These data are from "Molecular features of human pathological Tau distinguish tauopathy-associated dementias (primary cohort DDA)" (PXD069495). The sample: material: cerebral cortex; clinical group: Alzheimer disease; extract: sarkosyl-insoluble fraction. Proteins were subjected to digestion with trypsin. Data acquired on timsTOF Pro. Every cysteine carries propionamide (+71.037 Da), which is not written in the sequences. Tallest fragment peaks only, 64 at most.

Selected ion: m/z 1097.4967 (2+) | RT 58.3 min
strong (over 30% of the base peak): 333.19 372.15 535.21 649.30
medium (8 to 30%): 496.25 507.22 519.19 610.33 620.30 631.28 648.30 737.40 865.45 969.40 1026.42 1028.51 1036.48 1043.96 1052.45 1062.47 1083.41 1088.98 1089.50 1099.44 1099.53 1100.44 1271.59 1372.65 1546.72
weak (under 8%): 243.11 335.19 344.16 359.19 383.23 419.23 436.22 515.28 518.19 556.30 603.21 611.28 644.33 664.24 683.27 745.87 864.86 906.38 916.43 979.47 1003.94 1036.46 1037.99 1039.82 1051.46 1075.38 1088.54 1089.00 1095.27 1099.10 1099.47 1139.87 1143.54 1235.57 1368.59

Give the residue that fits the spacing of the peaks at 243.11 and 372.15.
They sit 129.04 apart, and that matches glutamate (E) (residue mass 129.04).

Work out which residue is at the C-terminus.
Arginine, symbol R.

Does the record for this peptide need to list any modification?
Modifications to report: none.

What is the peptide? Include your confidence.
NQEYICTQDYQQLYGTR, 0.99

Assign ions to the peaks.
b2 (243.11) | y3 (333.19) | a3 (344.16) | b3 (372.15) | y4 (496.25) | a4 (507.22) | b4-NH3 (518.19) | int(CTQD) (519.19) | b4 (535.21) | b5-NH3 (631.28) | b5 (648.30) | y6 (737.40) | y7 (865.45) | b7-NH3 (906.38) | y8 (1028.51) | b8 (1051.46) | b8 13C (1052.45) | precursor-NH3++ (1088.98) | y9 (1143.54) | y10 (1271.59) | y11 (1372.65) | y12 (1546.72)

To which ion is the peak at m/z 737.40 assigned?
Peak m/z 737.40 -> y6: the last 6 residues (QLYGTR), charge 1+.

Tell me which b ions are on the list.
b2, b3, b4, b5 and b8.

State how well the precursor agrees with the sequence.
We calculate m/z 1097.4971, so the error is -0.4 ppm.